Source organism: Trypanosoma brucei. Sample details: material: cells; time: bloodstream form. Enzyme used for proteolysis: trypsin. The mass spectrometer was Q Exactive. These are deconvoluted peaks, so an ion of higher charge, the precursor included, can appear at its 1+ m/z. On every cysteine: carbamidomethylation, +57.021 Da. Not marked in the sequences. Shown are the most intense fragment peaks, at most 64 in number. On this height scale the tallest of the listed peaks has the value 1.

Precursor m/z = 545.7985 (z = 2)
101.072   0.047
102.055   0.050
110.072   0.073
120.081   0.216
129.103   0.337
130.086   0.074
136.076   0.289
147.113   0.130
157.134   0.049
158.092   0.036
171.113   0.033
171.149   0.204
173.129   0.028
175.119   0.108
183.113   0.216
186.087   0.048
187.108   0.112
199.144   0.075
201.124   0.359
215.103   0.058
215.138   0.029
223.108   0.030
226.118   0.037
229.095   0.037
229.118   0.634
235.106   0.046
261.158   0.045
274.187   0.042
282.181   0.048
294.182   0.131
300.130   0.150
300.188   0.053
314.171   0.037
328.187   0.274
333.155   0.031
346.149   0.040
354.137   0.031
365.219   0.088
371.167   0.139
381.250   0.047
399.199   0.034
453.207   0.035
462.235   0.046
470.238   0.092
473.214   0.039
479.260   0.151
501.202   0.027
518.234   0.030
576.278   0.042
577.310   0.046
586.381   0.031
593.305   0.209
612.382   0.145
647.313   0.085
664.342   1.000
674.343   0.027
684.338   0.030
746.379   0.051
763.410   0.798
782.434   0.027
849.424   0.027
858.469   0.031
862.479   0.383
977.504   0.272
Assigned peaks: 664.342 = y6, 763.410 = y7, 229.118 = b2, 862.479 = y8, 201.124 = a2, 129.103 = y1-H2O, 328.187 = b3, 977.504 = y9, 120.081 = immonium F, 593.305 = y5, 171.149 = int(VV-CO), 479.260 = y4, 300.130 = int(ANN), 371.167 = int(ANNA), 294.182 = y2, 147.113 = y1, 187.108 = int(DV-CO), 365.219 = y3, 647.313 = y6-NH3, 199.144 = int(VV), 130.086 = y1-NH3, 215.103 = int(DV), 300.188 = a3, 746.379 = y7-NH3, 186.087 = int(AN), 462.235 = y4-NH3, 576.278 = y5-NH3, 229.095 = int(NN), 314.171 = int(DVV), 158.092 = int(AN-CO), 399.199 = int(VANN), 171.113 = int(VA), 333.155 = int(NAF)
Shortlist: {"LDVVANNAFK": "99%"}
Modified residues: none | Share of listed intensity explained: 77% | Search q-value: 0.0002 | Source protein: fructose-bisphosphatase (Tb09.211.0540, Q38EA4) | Observed mass: 1089.582 Da